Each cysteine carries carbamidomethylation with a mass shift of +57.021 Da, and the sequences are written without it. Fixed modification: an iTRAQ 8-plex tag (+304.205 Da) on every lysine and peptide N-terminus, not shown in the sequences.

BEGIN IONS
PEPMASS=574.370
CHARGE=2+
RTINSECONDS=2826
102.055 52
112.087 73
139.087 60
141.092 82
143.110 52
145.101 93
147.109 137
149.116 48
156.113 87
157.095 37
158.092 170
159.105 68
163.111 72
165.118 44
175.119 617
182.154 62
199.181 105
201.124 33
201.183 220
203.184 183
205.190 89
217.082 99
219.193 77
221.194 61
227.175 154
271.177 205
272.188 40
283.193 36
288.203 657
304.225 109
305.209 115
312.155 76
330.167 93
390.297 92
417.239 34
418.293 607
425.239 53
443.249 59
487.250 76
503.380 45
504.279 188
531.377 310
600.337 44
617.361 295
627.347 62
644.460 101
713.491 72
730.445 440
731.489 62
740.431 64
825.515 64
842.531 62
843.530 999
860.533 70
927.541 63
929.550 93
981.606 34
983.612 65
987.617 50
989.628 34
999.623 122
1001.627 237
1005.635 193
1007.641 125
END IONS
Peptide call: LIISELR
Posterior probability: 99%
Lower-ranked matches: n/a
Formula: C45[13C]7H94N13[15N]O14 | Matched intensity: 54% | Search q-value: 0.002 | Measured neutral mass: 1146.725 Da
Peak labels:
imm E	102.06
imm R-NH3	112.09
y1-NH3	158.09
y1	175.12
int II-CO	199.18
int IS	201.12
int SE	217.08
int II	227.18
y2-NH3	271.18
y2	288.20
tag ion	305.21
a1	390.30
y3	417.24
b1	418.29
int IISE	443.25
y4-NH3	487.25
a2	503.38
y4	504.28
b2	531.38
y5-NH3	600.34
y5	617.36
b3	644.46
b4-H2O	713.49
y6	730.45
b4	731.49
b5-H2O	842.53
b5	860.53

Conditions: Sample origin: Capra hircus. Experimental condition: strain: Anhui white goat; material: ovary; itraq mix: prepubertal and pubertal ovaries. Proteolysis: trypsin. Spectra from Q Exactive HF.